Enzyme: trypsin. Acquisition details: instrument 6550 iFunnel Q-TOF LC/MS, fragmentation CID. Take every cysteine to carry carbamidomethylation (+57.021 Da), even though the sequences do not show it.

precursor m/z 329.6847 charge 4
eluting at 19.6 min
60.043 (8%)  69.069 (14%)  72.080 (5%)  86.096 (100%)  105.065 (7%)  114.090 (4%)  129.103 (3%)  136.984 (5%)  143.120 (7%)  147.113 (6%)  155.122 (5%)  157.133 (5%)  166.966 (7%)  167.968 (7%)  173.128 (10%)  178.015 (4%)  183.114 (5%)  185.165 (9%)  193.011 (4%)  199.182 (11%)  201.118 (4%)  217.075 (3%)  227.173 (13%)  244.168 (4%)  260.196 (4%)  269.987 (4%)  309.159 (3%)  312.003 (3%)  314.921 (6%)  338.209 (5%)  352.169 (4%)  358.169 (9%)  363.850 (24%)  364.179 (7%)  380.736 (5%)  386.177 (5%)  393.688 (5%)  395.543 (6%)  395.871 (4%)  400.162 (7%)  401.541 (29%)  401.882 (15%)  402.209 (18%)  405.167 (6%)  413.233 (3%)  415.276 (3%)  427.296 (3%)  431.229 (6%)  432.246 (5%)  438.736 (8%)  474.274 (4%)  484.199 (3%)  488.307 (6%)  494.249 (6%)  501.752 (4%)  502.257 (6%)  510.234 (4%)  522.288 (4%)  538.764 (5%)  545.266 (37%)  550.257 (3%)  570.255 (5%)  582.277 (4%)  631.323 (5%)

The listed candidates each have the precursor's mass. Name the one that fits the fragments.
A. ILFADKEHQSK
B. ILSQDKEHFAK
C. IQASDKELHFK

Pick B, ILSQDKEHFAK. Tally of matched b and y ions: 5 for A, 8 for B and 3 for C.

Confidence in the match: 90%
Fragment matches:
  86.096 imm(L/I)
  545.266 y9++
  401.541 y10+++
  363.850 y9+++
  227.173 b2
  199.182 a2
  60.043 imm(S)
  147.113 y1
  183.114 y3++
  631.323 y5
  501.752 y8++
  129.103 y1-H2O